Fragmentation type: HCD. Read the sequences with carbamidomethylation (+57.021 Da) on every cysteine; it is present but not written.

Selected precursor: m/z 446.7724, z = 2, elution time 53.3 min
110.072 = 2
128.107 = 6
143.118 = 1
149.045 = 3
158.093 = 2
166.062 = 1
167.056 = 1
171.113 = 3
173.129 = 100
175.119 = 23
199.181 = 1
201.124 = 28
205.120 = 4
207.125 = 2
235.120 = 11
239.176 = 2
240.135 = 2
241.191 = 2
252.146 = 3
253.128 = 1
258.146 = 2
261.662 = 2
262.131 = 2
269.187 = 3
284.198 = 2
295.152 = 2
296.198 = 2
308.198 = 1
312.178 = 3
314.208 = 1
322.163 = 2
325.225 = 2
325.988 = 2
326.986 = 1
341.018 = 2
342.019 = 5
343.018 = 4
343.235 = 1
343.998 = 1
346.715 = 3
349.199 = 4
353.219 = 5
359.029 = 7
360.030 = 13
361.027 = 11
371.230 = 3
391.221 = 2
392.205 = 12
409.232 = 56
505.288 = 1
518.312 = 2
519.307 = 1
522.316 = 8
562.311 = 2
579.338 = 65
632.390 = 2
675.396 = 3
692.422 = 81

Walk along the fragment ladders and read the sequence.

Precursor at m/z 446.7724 and 2+, hence neutral mass 891.530 Da.

Here is the y series, read from the C-terminus and starting from water plus a proton (19.018):
y1 175.119: +156.101 = R
y2 312.178: +137.059 = H
y3 409.232: +97.054 = P
y4 522.316: +113.084 = L/I
y5 579.338: +57.022 = G
y6 692.422: +113.084 = L/I
Taking the last y ion from MH+ leaves 200.12 = a gap, perhaps L/I + S, or T + V

Starting from a proton (1.007), the b series reads from the N-terminus:
b2 201.124: +200.117 = a gap, perhaps L/I + S, or T + V
b3 314.208: +113.084 = L/I
b4 371.230: +57.022 = G

What the steps support is {200.117}LGLPHR; they leave the rest open. Leu and Ile weigh the same, so both are written L.

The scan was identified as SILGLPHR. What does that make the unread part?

SI weighs 200.116, for the gap of 200.117.
Peptide mass: 891.529 Da (calculated).

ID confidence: very strong
Interpreted peaks: y1 at 175.119, y2 at 312.178, y3 at 409.232, y4 at 522.316, y4^2+ at 261.662, y5 at 579.338, y6 at 692.422, y6^2+ at 346.715, b2 at 201.124, b3 at 314.208, b4 at 371.230, y1-17 at 158.093, y2-17 at 295.152, y3-18 at 391.221, y3-17 at 392.205, y4-17 at 505.288, y5-17 at 562.311, y6-17 at 675.396, b3-18 at 296.198, b4-18 at 353.219, a2 at 173.129, a4 at 343.235, LG-28 internal at 143.118, LG internal at 171.113, PH-28 internal at 207.125, PH internal at 235.120, ILG internal at 284.198, imm. H at 110.072